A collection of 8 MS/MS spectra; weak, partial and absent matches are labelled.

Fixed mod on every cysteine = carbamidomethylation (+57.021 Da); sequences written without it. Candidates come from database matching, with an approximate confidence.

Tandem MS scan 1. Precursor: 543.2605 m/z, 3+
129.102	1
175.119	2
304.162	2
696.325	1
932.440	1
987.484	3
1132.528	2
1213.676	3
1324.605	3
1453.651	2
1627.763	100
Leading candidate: [Gln->pyro-Glu]-QLRDAEVERDEER
Probability correct: 90%
Explained peaks: {"1627.763": "precursor", "1324.605": "b11", "1132.528": "y9", "175.119": "y1", "304.162": "y2", "1453.651": "b12", "696.325": "b6", "932.440": "y7"}

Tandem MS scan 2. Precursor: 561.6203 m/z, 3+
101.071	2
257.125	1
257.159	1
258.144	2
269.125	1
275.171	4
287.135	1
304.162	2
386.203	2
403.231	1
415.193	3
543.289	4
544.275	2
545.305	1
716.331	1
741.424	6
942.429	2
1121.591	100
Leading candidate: ARQEGSSPEPVEGLAR
Probability correct: 60%
Alternative assignments: something unlisted (prob. 40%)
Explained peaks: {"741.424": "y7", "101.071": "immonium Q", "942.429": "b9", "716.331": "b7", "545.305": "y5"}

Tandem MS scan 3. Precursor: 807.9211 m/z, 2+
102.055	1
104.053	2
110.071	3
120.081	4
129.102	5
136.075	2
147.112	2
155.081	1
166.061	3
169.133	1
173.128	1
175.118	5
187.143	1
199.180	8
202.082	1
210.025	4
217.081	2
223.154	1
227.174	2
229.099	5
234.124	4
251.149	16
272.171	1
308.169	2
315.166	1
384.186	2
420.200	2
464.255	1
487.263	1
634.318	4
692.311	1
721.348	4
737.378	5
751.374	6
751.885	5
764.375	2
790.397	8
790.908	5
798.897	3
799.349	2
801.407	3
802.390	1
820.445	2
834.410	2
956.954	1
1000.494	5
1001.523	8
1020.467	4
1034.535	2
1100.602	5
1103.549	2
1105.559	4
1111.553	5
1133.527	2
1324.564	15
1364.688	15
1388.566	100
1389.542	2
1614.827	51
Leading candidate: LHGCIDVGLSVMSVK
Probability correct: 90%
Explained peaks: {"1614.827": "precursor", "251.149": "b2", "1364.688": "y13", "751.374": "y14^2", "129.102": "y1-H2O", "110.071": "immonium H", "798.897": "precursor-H2O^2", "820.445": "y8", "308.169": "b3", "147.112": "y1", "104.053": "immonium M", "1034.535": "y10", "464.255": "y4", "223.154": "a2"}

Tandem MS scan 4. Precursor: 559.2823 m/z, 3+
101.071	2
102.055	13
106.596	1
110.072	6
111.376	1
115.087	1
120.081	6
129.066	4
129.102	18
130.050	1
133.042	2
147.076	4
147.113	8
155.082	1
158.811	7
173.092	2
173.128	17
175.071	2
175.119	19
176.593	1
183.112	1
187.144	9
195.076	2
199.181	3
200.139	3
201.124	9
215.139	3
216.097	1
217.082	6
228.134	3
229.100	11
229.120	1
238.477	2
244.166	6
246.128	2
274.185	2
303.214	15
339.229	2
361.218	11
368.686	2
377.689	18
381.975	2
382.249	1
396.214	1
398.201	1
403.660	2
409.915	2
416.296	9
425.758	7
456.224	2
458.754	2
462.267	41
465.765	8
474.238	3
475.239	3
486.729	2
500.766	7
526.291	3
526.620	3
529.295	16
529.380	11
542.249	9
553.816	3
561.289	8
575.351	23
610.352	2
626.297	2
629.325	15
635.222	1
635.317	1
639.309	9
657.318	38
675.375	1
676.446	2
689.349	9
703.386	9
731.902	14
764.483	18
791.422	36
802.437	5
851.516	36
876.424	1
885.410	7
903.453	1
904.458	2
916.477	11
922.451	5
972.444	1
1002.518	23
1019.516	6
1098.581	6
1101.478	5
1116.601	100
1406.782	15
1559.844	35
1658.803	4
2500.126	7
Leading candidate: ATDKGSPPMSEITSVR
Probability correct: 99%
Explained peaks: {"462.267": "y4", "657.318": "b7", "791.422": "y7", "575.351": "y5", "175.119": "y1", "377.689": "b8^2", "629.325": "a7", "102.055": "immonium E", "361.218": "y3", "639.309": "b7-H2O", "885.410": "b9", "1019.516": "y9", "1101.478": "b11", "368.686": "b8-H2O^2", "486.729": "b10^2", "173.092": "b2", "274.185": "y2", "904.458": "y8-H2O", "396.214": "y7^2", "972.444": "b10", "155.082": "b2-H2O", "398.201": "b4-H2O"}

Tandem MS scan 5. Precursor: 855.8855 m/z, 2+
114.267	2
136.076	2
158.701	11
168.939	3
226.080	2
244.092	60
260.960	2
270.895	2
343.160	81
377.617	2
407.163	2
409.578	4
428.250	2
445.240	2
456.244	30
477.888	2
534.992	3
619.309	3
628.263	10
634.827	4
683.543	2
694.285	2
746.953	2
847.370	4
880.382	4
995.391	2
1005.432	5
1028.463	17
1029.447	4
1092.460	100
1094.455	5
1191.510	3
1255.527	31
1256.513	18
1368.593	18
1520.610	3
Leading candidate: DQVIYPDSVEDM[Oxidation]QR
Probability correct: 99%
Explained peaks: {"1092.460": "y9", "343.160": "b3", "244.092": "b2", "1255.527": "y10", "456.244": "b4", "1368.593": "y11", "1028.463": "y9-CH4SO", "628.263": "y10^2", "847.370": "precursor-NH3^2", "880.382": "y7", "619.309": "b5", "694.285": "y5", "995.391": "y8", "136.076": "immonium Y", "428.250": "a4", "226.080": "b2-H2O"}

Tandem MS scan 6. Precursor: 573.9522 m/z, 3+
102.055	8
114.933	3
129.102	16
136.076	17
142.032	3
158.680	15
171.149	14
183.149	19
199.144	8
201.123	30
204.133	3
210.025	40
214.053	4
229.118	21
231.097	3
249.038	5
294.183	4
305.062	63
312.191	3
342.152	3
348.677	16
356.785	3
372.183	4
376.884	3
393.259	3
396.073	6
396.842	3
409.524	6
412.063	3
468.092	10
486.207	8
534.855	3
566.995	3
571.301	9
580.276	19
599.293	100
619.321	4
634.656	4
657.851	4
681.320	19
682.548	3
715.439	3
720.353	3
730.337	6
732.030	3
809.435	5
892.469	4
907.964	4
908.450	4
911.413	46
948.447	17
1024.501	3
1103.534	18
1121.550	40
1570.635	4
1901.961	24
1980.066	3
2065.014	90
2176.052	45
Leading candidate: HGFSGIPITETGTMGSK
Probability correct: 90%
Explained peaks: {"599.293": "b6", "911.413": "y9", "1121.550": "y11", "681.320": "y7", "580.276": "y6", "1103.534": "y11-H2O", "348.677": "b7^2", "129.102": "y1-H2O", "571.301": "a6", "102.055": "immonium E", "486.207": "b5", "809.435": "b8", "892.469": "b9-H2O", "294.183": "int PIT-H2O", "1024.501": "y10", "342.152": "b3", "312.191": "int PIT"}

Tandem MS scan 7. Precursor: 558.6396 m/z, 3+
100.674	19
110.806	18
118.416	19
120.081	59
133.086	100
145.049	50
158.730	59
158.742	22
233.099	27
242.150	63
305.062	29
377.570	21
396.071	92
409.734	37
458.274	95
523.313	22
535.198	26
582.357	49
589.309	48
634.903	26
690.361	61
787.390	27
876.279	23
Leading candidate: IQLQVPFSATMSPVR
Probability correct: 90%
Explained peaks: {"458.274": "y4", "242.150": "b2", "690.361": "y6", "120.081": "immonium F", "582.357": "b5", "589.309": "y5"}

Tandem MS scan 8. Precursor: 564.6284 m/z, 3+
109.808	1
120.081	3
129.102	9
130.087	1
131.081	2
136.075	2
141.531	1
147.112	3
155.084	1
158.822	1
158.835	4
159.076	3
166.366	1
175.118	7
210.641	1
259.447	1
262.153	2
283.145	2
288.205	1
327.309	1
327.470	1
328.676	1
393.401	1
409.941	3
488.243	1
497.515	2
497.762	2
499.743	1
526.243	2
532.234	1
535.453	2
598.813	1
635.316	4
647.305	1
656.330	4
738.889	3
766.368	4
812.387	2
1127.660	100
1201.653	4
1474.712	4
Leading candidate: SQDLPREPLPAPESR
Probability correct: 90%
Explained peaks: {"175.118": "y1", "656.330": "y6", "738.889": "y13^2", "262.153": "y2", "488.243": "y4", "328.676": "y6^2"}

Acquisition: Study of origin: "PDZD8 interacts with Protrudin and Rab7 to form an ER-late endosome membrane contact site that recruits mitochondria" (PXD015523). Sampled organism(s): Homo sapiens. The study identifies interaction partners of the ER protein PDZD8 and of Protrudin (ZFYVE27) to characterise an ER–late endosome membrane contact site. Endogenous proteins were immunoprecipitated from crosslinked HCT116 cells with anti-PDZD8 or anti-Protrudin antibodies, or without antibody as control, in three biological replicates each, and analysed by label-free mass spectrometry. DSP-crosslinked HCT116 lysates; antibody pull-down on protein G magnetic beads, on-column trypsin digestion, C18 StageTips; 50 cm PepMap column, 140 min gradient, Q Exactive Plus, data-dependent top-10 HCD; MaxQuant/Andromeda peak lists. The proteins had been digested by trypsin. Measured on Q Exactive Plus. Charge deconvolution was applied to those fragments whose charge was readable.